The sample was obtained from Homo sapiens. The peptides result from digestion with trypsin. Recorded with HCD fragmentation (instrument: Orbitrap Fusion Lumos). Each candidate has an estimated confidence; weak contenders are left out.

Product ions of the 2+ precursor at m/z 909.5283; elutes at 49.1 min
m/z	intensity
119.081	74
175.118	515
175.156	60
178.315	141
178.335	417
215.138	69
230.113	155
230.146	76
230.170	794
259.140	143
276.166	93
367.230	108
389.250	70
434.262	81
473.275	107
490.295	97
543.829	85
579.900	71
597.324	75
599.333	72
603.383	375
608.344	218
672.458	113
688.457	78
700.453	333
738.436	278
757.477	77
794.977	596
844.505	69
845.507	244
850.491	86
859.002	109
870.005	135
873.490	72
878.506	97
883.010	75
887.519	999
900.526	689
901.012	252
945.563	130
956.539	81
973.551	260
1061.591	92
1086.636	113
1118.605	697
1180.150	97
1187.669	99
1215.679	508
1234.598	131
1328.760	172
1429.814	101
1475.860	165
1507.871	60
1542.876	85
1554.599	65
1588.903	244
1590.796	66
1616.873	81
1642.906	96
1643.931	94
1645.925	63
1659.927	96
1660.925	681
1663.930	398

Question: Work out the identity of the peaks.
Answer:
175.118	y1
215.138	int. IT
230.113	b2
230.170	intact tag
259.140	y2-NH3
276.166	y2
389.250	y3
473.275	y4-NH3
490.295	y4
543.829	b8^2
599.333	b9-H2O^2
603.383	y5
608.344	b9^2
672.458	a4
700.453	b4
738.436	y11^2
757.477	b5
794.977	y12^2
844.505	b6
845.507	y7
850.491	y13-NH3^2
859.002	y13^2
900.526	p-H2O^2
901.012	p-NH3^2
973.551	b7
1061.591	y9
1086.636	b8
1118.605	y10
1215.679	b9
1328.760	b10
1429.814	b11
1475.860	y11
1542.876	b12
1643.931	b13

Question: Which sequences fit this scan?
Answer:
- TQLK[+229.1629]GSELEITLTR, 0.99

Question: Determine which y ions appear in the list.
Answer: y1, y2, y3, y4, y5, y7, y9, y10, y11, y12 and y13.

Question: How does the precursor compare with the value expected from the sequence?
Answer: Expected m/z 909.5303; deviation -2.2 ppm.